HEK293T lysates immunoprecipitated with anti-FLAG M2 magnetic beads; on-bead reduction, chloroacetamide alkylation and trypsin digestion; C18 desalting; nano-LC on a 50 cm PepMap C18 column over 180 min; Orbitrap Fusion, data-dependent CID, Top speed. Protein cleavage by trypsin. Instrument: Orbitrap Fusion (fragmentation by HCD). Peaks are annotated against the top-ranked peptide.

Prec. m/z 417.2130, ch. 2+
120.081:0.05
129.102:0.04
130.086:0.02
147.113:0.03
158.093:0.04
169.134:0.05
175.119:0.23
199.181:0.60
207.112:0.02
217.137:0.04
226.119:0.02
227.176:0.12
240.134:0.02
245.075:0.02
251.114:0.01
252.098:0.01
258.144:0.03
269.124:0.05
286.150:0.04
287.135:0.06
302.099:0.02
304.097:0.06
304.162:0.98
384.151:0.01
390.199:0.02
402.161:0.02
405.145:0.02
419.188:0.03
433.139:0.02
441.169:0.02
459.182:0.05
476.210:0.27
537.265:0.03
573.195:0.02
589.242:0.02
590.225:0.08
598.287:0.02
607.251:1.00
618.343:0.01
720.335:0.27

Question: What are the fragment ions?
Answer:
m/z 158.093: y1-NH3
m/z 175.119: y1
m/z 199.181: a2
m/z 227.176: b2
m/z 245.075: DE internal
m/z 286.150: y2-H2O
m/z 287.135: y2-NH3
m/z 302.099: GDE internal
m/z 304.097: MGD internal
m/z 304.162: y2
m/z 402.161: y3-NH3
m/z 419.188: y3
m/z 433.139: MGDE internal
m/z 459.182: y4-NH3
m/z 476.210: y4
m/z 589.242: y5-H2O
m/z 590.225: y5-NH3
m/z 607.251: y5
m/z 720.335: y6

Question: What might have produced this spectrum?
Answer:
1) LLMGDER: 0.99

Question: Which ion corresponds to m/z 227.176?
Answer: It is b2 at m/z 227.176: the first 2 residues (LL), charge 1+.

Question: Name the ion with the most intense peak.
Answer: That's y5 at m/z 607.251, in other words the last 5 residues (MGDER), charge 1+.